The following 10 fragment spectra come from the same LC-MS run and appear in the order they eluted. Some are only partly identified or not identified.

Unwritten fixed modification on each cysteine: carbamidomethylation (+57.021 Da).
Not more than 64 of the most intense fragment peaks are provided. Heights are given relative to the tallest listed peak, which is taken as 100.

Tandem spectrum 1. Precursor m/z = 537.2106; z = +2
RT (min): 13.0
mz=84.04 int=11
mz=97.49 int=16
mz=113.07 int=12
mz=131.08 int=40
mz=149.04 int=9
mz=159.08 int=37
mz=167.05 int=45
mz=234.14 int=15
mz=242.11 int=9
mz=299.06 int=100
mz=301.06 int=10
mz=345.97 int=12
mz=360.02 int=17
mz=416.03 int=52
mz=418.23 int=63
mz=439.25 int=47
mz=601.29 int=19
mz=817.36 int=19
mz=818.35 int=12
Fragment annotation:
234.14  y(2) +SK
418.23  y(4) +PS
159.08  b(2) +AS
601.29  y(6)-H3PO4
817.36  y(8)-H3PO4
242.11  b(3)-H2O
131.08  a(2)
Interpretation: ASTDNS(ph)PSSK
Assignment confidence: 85%
Not ruled out: none found
PTMs: phosphorylation on S6 | Intensity explained: 37%

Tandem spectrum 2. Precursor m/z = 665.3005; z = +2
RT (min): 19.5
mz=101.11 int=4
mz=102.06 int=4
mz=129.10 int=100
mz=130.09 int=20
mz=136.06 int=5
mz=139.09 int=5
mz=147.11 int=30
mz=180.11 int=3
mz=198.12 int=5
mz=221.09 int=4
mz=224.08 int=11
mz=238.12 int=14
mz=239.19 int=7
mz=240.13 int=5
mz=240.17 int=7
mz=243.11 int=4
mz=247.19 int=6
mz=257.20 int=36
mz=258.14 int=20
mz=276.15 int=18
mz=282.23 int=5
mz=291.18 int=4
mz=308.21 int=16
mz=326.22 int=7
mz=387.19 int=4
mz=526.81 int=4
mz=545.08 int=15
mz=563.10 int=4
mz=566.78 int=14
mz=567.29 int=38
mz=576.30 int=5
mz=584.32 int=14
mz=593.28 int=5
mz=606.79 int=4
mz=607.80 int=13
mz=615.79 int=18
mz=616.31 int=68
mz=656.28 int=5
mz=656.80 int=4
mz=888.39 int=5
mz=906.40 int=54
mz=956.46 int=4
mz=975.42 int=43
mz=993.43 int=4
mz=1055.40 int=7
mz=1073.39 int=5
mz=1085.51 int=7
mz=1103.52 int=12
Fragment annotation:
147.11  y(1) +K
276.15  y(2) +E
593.28  y(5) +STE
906.40  y(8) +PSE
257.20  b(2) +KK
129.10  y(1)-H2O
130.09  y(1)-NH3
258.14  y(2)-H2O
387.19  y(3)-H2O
888.39  y(8)-H2O
975.42  y(9)-H3PO4
1055.40  y(9)-H2O
1103.52  y(10)-H3PO4
239.19  b(2)-H2O
240.17  b(2)-NH3
326.22  b(3)-H3PO4
956.46  b(9)-H3PO4
1085.51  b(10)-H3PO4
101.11  a(1)
616.31  parent-H3PO4++
102.06  E immonium
Interpretation: KKS(ph)PSESTEEK
Assignment confidence: 99%
Not ruled out: none found
PTMs: phosphorylation on S3 | Intensity explained: 66% | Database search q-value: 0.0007

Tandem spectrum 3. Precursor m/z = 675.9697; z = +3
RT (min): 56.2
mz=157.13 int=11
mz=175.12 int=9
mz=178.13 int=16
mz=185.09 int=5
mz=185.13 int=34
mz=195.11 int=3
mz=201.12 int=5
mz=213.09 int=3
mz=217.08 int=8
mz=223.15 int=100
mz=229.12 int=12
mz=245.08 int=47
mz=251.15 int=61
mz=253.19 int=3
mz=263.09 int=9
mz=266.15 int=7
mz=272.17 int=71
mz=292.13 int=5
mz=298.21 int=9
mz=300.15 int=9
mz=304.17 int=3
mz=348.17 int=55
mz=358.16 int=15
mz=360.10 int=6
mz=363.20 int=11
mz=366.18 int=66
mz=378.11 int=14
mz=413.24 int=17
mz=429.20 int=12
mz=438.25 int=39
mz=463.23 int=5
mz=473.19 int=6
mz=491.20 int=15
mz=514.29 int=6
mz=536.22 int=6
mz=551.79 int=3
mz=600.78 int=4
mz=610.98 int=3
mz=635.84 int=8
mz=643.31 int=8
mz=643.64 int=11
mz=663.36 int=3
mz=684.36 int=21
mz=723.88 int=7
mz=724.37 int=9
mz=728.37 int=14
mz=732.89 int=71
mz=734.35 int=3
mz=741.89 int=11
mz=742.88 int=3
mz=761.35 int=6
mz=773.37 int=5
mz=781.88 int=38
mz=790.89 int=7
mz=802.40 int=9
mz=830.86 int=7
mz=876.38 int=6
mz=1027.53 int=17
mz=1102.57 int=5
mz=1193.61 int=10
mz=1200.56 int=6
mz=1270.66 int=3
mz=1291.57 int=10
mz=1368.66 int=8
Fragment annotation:
175.12  y(1) +R
272.17  y(2) +P
536.22  y(4) +PS(ph)
830.86  y(14)++
251.15  b(2) +HI
366.18  b(3) +D
463.23  b(4) +P
728.37  b(7) +PPA
438.25  y(4)-H3PO4
761.35  y(6)-H3PO4
876.38  y(7)-H3PO4
1200.56  y(10)-H3PO4
600.78  y(10)-H3PO4++
781.88  y(14)-H3PO4++
348.17  b(3)-H2O
223.15  a(2)
643.31  parent-H3PO4+++
185.09  DP-CO internal
195.11  PP internal
201.12  ID-CO internal
213.09  DP internal
229.12  ID internal
266.15  PPA internal
363.20  PPPA internal
643.64  parent-H3PO4+++ isotope
Interpretation: HIDPPPAPVQDRS(ph)PS(ph)PR
Assignment confidence: 99%
Not ruled out: none found
PTMs: phosphorylation on S13 and phosphorylation on S15 | Intensity explained: 55% | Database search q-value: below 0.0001

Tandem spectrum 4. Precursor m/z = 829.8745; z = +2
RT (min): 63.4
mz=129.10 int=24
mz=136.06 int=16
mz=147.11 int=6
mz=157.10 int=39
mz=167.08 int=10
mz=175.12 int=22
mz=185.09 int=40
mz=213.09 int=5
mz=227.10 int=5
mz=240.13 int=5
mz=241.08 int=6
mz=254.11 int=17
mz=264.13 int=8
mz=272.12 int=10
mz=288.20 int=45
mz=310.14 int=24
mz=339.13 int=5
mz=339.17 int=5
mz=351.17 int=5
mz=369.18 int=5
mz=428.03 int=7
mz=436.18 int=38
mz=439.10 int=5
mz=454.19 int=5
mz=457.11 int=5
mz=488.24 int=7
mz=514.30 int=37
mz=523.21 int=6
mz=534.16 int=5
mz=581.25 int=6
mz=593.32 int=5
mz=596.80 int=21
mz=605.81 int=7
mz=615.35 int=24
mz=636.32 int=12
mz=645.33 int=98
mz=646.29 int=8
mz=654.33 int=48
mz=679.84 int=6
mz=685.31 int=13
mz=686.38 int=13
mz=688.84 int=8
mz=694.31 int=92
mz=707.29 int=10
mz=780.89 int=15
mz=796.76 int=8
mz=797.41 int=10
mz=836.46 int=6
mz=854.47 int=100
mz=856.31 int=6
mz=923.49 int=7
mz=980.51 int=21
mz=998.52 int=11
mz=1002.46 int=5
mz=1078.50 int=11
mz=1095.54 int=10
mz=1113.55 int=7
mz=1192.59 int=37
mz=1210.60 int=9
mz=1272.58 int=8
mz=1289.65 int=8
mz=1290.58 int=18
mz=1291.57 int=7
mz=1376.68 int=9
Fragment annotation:
175.12  y(1) +R
288.20  y(2) +I
514.30  y(4) +PE
615.35  y(5) +T
686.38  y(6) +A
854.47  y(8) +PA
1078.50  y(10) +GS(ph)
694.31  y(13)++ +PPD
185.09  b(2) +SP
272.12  b(3) +S
369.18  b(4) +P
581.25  b(6) +PD
836.46  y(8)-H2O
923.49  y(9)-H3PO4
980.51  y(10)-H3PO4
1095.54  y(11)-H3PO4
1192.59  y(12)-H3PO4
596.80  y(12)-H3PO4++
1289.65  y(13)-H3PO4
645.33  y(13)-H3PO4++
685.31  y(13)-H2O++
1376.68  y(14)-H3PO4
688.84  y(14)-H3PO4++
167.08  b(2)-H2O
254.11  b(3)-H2O
351.17  b(4)-H2O
707.29  b(8)-H3PO4
157.10  a(2)
780.89  parent-H3PO4++
213.09  PD internal
227.10  PE internal
240.13  PAA internal
310.14  PPD internal
534.16  PPDGS(ph) internal
Interpretation: SPSPPDGS(ph)PAATPEIR
Assignment confidence: 99%
Not ruled out: none found
PTMs: phosphorylation on S8 | Intensity explained: 71% | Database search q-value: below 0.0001

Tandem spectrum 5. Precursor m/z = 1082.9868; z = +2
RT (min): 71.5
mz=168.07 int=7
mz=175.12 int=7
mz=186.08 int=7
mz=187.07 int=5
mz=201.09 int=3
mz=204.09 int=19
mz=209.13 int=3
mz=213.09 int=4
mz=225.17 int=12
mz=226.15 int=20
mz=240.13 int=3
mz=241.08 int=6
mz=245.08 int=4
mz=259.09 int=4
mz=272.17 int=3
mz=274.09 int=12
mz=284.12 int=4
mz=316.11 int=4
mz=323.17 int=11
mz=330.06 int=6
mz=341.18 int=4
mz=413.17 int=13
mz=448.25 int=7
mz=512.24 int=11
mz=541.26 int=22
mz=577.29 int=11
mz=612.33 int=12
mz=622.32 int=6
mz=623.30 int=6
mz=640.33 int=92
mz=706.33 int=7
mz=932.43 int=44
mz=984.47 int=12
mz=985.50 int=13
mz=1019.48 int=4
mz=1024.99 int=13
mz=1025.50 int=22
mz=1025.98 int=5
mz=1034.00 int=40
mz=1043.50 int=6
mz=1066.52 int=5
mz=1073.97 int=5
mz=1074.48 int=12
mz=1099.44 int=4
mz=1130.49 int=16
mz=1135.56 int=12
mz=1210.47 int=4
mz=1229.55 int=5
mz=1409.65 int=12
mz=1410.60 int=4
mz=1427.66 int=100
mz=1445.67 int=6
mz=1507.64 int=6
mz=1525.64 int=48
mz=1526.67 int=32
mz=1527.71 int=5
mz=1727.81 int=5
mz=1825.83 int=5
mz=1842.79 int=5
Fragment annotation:
175.12  y(1) +R
448.25  y(4) +ATT
577.29  y(5) +E
706.33  y(6) +E
932.43  y(8) +PE
1099.44  y(9) +S(ph)
1525.64  y(13)
226.15  b(2) +KP
341.18  b(3) +D
541.26  b(5) +AE
640.33  b(6) +V
1066.52  b(10)
1130.49  y(10)-H3PO4
1210.47  y(10)-H2O
1229.55  y(11)-H3PO4
1427.66  y(13)-H3PO4
1507.64  y(13)-H2O
209.13  b(2)-NH3
323.17  b(3)-H2O
622.32  b(6)-H2O
623.30  b(6)-NH3
1135.56  b(11)-H3PO4
612.33  a(6)
1034.00  parent-H3PO4++
1073.97  parent-H2O++
1074.48  parent-NH3++
187.07  DA internal
201.09  AE internal
213.09  PD internal
241.08  EE-H2O internal
259.09  EE internal
284.12  PDA internal
316.11  DAE internal
413.17  PDAE internal
512.24  PDAEV internal
Interpretation: KPDAEVPTVES(ph)PEEEATTR
Assignment confidence: 99%
Not ruled out: none found
PTMs: phosphorylation on S11 | Intensity explained: 71% | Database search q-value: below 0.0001 | Protein: AHNAK nucleoprotein 2 (AHNAK2, A0A5F7ZVU6)

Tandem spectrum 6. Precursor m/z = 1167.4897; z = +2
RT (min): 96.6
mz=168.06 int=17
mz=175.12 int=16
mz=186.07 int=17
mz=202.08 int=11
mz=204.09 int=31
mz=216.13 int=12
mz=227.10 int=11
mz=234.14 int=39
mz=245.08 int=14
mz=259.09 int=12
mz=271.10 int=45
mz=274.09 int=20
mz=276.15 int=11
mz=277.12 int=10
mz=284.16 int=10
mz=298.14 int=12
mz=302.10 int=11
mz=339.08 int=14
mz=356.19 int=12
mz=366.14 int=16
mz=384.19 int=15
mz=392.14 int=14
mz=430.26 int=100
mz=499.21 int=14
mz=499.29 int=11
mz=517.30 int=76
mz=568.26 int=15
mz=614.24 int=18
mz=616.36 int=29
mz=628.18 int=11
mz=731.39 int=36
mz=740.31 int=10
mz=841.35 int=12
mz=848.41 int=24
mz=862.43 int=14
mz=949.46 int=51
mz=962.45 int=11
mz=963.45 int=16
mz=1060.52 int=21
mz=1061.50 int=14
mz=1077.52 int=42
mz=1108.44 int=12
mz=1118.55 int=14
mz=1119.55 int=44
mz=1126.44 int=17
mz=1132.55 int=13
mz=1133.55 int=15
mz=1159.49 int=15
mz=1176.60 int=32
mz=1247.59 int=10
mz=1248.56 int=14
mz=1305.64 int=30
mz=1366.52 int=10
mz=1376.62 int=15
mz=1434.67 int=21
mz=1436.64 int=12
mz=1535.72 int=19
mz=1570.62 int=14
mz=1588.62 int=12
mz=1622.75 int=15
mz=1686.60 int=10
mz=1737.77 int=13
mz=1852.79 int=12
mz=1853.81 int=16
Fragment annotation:
234.14  y(2) +SK
430.26  y(4) +PV
517.30  y(5) +S
616.36  y(6) +V
731.39  y(7) +D
862.43  y(8) +M
949.46  y(9) +S
1077.52  y(10) +Q
1176.60  y(11) +V
1305.64  y(12) +E
1434.67  y(13) +E
1535.72  y(14) +T
1622.75  y(15) +S
1737.77  y(16) +D
1852.79  y(17) +D
202.08  b(2) +SN
216.13  y(2)-H2O
499.29  y(5)-H2O
271.10  b(3)-H3PO4
384.19  b(4)-H3PO4
499.21  b(5)-H3PO4
614.24  b(6)-H3PO4
1159.49  b(11)-H3PO4
259.09  EE internal
284.16  VSP internal
1853.81  y(17) isotope
Interpretation: SNS(ph)LDDSTEEVQSMDVSPVSK
Assignment confidence: 95%
Not ruled out: none found
PTMs: phosphorylation on S3 | Intensity explained: 55% | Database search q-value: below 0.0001

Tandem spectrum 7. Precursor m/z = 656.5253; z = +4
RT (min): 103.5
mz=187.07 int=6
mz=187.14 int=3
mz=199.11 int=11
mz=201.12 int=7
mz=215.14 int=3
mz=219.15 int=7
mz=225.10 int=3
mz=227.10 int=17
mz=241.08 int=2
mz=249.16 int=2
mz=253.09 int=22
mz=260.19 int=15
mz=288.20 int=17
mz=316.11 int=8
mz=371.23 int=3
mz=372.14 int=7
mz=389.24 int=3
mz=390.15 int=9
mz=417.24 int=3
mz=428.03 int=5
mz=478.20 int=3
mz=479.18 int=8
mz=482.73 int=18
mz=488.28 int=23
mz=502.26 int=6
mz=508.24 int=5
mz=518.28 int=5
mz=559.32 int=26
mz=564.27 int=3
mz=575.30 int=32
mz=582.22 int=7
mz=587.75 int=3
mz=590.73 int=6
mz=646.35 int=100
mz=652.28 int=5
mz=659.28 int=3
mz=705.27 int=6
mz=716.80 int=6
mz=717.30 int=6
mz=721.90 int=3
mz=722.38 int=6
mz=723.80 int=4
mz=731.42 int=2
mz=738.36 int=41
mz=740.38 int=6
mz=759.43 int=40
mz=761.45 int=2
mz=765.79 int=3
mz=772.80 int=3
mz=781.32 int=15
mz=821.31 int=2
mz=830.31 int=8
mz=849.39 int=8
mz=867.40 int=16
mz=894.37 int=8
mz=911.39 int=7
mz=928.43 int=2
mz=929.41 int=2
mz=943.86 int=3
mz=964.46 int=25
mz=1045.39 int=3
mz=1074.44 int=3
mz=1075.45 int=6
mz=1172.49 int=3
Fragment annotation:
260.19  y(2) +IK
389.24  y(3) +E
518.28  y(4) +E
575.30  y(5) +G
738.36  y(6) +Y
867.40  y(7) +E
964.46  y(8) +P
482.73  y(8)++
253.09  b(2) +DH
390.15  b(3) +H
372.14  b(8)+++
765.79  b(12)++
830.31  b(13)++ +E
371.23  y(3)-H2O
849.39  y(7)-H2O
587.75  b(10)-H3PO4++
716.80  b(12)-H3PO4++
781.32  b(13)-H3PO4++
821.31  b(13)-H2O++
894.37  b(15)-H3PO4++
225.10  a(2)
316.11  GEE internal
479.18  EYGE internal
705.27  PEYGEE internal
717.30  b(12)-H3PO4++ isotope
Interpretation: DHHS(ph)THYRASEEEPEYGEEIK
Assignment confidence: 50%
Not ruled out: DHHSTHYRAS(ph)EEEPEYGEEIK 30%; DHHST(ph)HYRASEEEPEYGEEIK 20%

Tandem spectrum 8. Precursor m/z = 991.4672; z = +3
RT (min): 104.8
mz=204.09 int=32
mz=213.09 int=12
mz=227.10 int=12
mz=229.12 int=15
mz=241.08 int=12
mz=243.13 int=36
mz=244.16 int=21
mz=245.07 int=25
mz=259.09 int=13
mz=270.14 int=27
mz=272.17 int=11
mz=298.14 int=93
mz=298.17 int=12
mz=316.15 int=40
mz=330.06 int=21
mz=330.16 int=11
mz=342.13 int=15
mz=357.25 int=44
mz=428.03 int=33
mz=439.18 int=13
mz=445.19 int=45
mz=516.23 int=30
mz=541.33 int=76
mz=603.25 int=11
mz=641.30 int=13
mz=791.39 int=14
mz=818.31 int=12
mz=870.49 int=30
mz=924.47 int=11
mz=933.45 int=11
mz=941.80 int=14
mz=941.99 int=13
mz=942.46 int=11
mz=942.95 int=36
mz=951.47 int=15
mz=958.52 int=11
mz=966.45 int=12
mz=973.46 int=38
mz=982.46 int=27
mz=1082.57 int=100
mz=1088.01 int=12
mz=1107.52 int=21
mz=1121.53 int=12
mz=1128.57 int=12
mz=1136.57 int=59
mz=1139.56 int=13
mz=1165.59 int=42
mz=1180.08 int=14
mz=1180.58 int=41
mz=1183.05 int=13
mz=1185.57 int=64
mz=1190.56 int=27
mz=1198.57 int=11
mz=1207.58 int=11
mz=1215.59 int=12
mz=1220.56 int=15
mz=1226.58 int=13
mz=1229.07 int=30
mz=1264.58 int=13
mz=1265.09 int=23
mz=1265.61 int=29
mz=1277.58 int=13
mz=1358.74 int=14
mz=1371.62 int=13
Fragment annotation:
357.25  y(3) +PLK
541.33  y(5) +PS
870.49  y(8) +SLE
1082.57  y(10) +PD
966.45  y(17)++
1185.57  y(21)++
1229.07  y(22)++ +S
1264.58  y(23)++ +A
316.15  b(3) +DSL
445.19  b(4) +E
516.23  b(5) +A
603.25  b(6) +S
1165.59  y(11)-H3PO4
1136.57  y(21)-H3PO4++
1180.08  y(22)-H3PO4++
1220.56  y(22)-NH3++
1215.59  y(23)-H3PO4++
298.14  b(3)-H2O
213.09  PD internal
227.10  EP internal
243.13  LE internal
245.07  ED internal
330.16  SLE internal
1265.09  y(23)++ isotope
Interpretation: DSLEASPVLEDNSSHKT(ph)PDSLEPSPLK
Assignment confidence: 80%
Not ruled out: none found

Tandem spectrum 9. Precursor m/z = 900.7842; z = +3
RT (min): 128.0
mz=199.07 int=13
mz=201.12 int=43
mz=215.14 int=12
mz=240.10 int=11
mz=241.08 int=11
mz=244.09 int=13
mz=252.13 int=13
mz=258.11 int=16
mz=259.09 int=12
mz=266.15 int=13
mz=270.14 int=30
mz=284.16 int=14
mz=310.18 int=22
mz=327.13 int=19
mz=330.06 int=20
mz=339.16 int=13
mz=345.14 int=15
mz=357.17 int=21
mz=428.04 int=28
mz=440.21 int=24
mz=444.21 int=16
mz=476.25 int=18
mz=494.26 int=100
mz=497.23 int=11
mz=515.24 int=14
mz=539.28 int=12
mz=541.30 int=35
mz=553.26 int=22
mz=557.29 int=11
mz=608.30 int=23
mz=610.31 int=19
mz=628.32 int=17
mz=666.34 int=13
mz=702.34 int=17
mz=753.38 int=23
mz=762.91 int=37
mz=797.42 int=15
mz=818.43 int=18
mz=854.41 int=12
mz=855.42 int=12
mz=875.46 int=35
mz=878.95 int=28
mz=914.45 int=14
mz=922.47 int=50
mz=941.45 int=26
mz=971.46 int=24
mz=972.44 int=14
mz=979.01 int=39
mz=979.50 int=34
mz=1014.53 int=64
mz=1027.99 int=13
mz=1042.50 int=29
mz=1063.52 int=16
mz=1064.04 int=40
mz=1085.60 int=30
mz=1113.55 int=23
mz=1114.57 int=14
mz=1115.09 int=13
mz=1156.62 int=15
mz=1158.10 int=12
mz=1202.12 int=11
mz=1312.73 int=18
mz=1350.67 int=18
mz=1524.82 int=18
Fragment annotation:
310.18  y(2) +YK
494.26  y(4) +PS
608.30  y(5) +N
818.43  y(7) +PL
875.46  y(8) +G
1085.60  y(10) +PL
1156.62  y(11) +A
1312.73  y(12) +R
1524.82  y(14) +PD
762.91  y(14)++
971.46  y(17)++ +SYS(ph)
1027.99  y(18)++ +I
1063.52  y(19)++ +A
201.12  b(2) +LS
476.25  y(4)-H2O
797.42  y(15)-H3PO4++
878.95  y(16)-H3PO4++
922.47  y(17)-H3PO4++
979.01  y(18)-H3PO4++
1014.53  y(19)-H3PO4++
1158.10  y(22)-H3PO4++
270.14  b(3)-H2O
357.17  b(4)-H2O
557.29  b(6)-H2O
628.32  b(7)-H2O
1350.67  parent++
Interpretation: LSSSTVAISYS(ph)PDRAPLGPLNPSYK
Assignment confidence: 99%
Not ruled out: none found
PTMs: phosphorylation on S11 | Intensity explained: 52% | Protein: MAP7 domain containing 2 (MAP7D2, A0A1D5Q3T0)

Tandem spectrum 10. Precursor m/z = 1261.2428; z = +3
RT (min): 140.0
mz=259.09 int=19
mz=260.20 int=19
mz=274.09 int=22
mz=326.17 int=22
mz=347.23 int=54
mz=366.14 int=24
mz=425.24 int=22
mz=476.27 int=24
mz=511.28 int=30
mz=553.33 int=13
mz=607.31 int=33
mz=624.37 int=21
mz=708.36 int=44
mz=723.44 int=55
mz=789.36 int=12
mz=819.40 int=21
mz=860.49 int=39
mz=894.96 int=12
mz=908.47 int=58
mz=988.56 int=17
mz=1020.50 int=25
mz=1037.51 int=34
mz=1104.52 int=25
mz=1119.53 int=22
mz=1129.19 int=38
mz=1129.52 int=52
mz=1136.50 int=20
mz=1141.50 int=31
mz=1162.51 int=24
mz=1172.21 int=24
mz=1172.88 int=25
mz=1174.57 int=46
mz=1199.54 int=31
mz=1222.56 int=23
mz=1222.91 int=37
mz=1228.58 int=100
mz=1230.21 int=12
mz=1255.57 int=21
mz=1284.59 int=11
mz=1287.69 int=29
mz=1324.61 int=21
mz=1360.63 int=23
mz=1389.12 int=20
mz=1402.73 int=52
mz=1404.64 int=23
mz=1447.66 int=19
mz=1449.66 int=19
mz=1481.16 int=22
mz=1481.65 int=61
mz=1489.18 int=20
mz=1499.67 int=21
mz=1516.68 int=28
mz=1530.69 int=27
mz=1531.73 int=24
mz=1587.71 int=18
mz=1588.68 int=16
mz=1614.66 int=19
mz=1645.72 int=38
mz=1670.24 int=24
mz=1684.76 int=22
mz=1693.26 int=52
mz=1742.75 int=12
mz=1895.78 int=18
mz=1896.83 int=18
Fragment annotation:
260.20  y(2) +LK
347.23  y(3) +S
476.27  y(4) +E
607.31  y(5) +M
708.36  y(6) +T
908.47  y(8) +SL
1037.51  y(9) +E
1174.57  y(10) +H
1360.63  y(12) +GE
1447.66  y(13) +S
1614.66  y(14) +S(ph)
511.28  b(5)
624.37  b(6) +L
723.44  b(7) +V
860.49  b(8) +H
988.56  b(9) +Q
1287.69  b(12) +EAV
1402.73  b(13) +D
894.96  b(16)++ +KEE
1516.68  y(14)-H3PO4
1645.72  y(15)-H3PO4
1141.50  y(20)-H3PO4++
1530.69  y(27)-H3PO4++
1693.26  y(30)-H3PO4++
1228.58  parent-H3PO4+++
1255.57  parent-NH3+++
259.09  EE internal
326.17  PDL internal
425.24  PDLV internal
Interpretation: VAKPDLVHQEAVDKEESYES(ph)SGEHESLTMESLK
Assignment confidence: 65%
Not ruled out: VAKPDLVHQEAVDKEESYESS(ph)GEHESLTMESLK 30%

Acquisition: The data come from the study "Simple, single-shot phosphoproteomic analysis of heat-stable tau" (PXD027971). Organisms in this study: Macaca mulatta and Rattus norvegicus. The study develops an antibody-free, single-shot LC-MS/MS method to profile phosphorylation across the whole heat-stable tau protein, first in young versus aged rat frontal cortex and then in rhesus macaque prefrontal cortex. Macaques of different ages, young (<18 years) and aged (>18 years), including an aged animal with known low tau phosphorylation, were analysed. Each sample was run as total lysate and after TiO2 phosphopeptide enrichment, using either DTT or TCEP reduction. Conditions of this sample: material: dorsolateral prefrontal cortex; time: 28.6 years of age; age group: aged; extract: heat-stable fraction, TiO2 phosphopeptide enrichment. Proteins were proteolysed with trypsin. Spectra were acquired on Q Exactive.